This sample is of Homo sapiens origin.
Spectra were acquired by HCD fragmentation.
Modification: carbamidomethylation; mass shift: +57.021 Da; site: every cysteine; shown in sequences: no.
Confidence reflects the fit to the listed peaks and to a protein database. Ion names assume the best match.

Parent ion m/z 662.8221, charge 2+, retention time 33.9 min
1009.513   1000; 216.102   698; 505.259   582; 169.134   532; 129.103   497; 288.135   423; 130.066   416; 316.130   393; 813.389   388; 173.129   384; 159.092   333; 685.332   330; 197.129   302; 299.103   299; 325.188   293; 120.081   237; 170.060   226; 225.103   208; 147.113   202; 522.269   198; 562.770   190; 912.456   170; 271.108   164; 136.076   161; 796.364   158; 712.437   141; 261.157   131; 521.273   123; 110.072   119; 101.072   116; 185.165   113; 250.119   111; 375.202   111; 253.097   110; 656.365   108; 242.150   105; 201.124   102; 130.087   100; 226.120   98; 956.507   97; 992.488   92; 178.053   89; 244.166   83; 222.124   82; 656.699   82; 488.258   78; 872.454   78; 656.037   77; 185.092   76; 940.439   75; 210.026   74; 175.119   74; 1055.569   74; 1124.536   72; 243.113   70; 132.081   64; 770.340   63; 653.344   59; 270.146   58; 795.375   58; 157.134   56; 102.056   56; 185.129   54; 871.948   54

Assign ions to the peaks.
Imm-Q 101.07 | Imm-E 102.06 | Imm-F 120.08 | y1-H2O 129.10 | y1-NH3 130.09 | Imm-Y 136.08 | y1 147.11 | Imm-W 159.09 | internal PV-CO 169.13 | internal PV 197.13 | y2 261.16 | a2 288.14 | b2 316.13 | internal PVQ 325.19 | y3 375.20 | y8^2 505.26 | y4 522.27 | y5 685.33 | y6-NH3 796.36 | y6 813.39 | y7 912.46 | y8-NH3 992.49 | y8 1009.51

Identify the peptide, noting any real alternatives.
#1 WEPVQYFNNK	near certain